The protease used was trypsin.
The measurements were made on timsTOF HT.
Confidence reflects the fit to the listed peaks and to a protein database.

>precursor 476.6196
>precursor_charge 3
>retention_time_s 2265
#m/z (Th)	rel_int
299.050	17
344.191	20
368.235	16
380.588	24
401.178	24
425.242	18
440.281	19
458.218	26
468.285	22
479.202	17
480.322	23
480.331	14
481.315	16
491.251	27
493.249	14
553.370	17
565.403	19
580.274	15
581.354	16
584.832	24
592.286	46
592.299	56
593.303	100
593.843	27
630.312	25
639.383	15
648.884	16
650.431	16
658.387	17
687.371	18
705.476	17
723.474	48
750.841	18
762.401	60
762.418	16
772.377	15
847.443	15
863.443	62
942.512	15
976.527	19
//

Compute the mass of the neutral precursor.
The calculation (m/z − 1.00728) × 3 returns 1426.837 Da.

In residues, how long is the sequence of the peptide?
Length: 13 residues.

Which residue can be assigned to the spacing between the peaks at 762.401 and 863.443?
Peak-to-peak difference 101.042; matches threonine (T), residue mass 101.048.

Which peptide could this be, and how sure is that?
IKPILTGLTTNEK
Assignment confidence: 99%
Alternative assignments: -

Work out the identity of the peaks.
y6-H2O++: 344.19
y4+: 491.25
b5+: 565.40
y11-H2O++: 584.83
y5+: 592.30
y11++: 593.84
y12-H2O++: 648.88
y6-H2O+: 687.37
b7-H2O+: 705.48
b7+: 723.47
y7+: 762.40
y8+: 863.44
y9+: 976.53